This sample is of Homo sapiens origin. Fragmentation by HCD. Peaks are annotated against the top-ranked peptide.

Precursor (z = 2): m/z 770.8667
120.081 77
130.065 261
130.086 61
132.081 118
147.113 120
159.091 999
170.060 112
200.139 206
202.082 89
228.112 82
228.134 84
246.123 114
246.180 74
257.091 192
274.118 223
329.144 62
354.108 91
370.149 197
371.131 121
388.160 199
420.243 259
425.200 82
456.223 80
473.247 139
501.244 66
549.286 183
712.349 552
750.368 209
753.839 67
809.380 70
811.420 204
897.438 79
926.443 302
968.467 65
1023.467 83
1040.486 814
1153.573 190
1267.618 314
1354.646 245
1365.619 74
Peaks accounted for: y1 (147.113); y2 (246.180); y4 (420.243); y5 (549.286); y6 (712.349); y7 (811.420); y8 (926.443); y9 (1040.486); y10 (1153.573); y11 (1267.618); y12 (1354.646); b2 (274.118); b3 (388.160); b4 (501.244); y1-NH3 (130.086); y9-NH3 (1023.467); b3-H2O (370.149); b3-NH3 (371.131); a2 (246.123); a4 (473.247); int. NI-CO (200.139); int. SN (202.082); int. NI (228.134); int. NDV (329.144); imm(W) (159.091)
Candidates: {"WSNINDVYESSVK": 0.99}
Molecular formula: C68H101N17O24
Bond coverage: 11 of 12
Taxon: Homo sapiens